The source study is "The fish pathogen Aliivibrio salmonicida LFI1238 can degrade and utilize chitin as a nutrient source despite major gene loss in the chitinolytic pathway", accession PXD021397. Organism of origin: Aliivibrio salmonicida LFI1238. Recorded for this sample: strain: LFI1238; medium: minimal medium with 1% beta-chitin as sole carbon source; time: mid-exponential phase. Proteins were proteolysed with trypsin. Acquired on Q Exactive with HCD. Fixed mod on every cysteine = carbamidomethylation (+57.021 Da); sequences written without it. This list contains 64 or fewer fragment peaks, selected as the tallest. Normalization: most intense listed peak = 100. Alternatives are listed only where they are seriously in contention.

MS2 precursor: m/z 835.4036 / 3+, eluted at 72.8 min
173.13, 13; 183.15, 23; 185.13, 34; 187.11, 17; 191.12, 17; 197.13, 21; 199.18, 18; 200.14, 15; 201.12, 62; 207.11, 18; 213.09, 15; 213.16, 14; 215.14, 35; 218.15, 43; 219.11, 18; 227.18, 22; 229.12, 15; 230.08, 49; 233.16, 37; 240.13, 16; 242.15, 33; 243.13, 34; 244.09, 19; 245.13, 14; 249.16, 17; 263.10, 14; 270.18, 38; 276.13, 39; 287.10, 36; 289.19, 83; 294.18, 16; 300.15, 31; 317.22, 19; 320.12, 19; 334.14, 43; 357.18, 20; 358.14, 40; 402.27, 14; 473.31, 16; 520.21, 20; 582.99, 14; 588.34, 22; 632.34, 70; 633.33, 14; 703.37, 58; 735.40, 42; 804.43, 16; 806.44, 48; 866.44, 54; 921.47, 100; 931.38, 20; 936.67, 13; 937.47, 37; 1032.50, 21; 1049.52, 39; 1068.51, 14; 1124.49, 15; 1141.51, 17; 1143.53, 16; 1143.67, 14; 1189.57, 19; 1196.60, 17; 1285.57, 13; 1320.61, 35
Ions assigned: y2-H2O (200.14), y2-NH3 (201.12), y2 (218.15), internal-GLA (242.15), b3 (270.18), y3 (289.19), internal-DAI (300.15), internal-FDG (320.12), internal-GEF (334.14), internal-DGLA (357.18), y4 (402.27), y5 (473.31), y6 (588.34), y7 (735.40), y8 (806.44), y9 (921.47), y10-NH3 (1032.50), y10 (1049.52), b11 (1124.49), y11 (1196.60)
Rank 1: GVLFDSGEFDGLAFQDAFDAIAAK (confident)
PTMs: none; Chemical formula: C115H166N26O37; Calculated mass: 2503.1907 Da; Precursor mass error: -0.7 ppm; Matched intensity: 40%; Backbone bonds with an ion: 12 of 23; Source protein: Leucine--tRNA ligase (leuS, B6EIN2); Protein positions: 379-402; Taxon: Aliivibrio salmonicida; Precursor neutral mass: 2503.189 Da; Order not fixed by the main ion series: G1-L3, F4-G11, L12-A13, A23-K24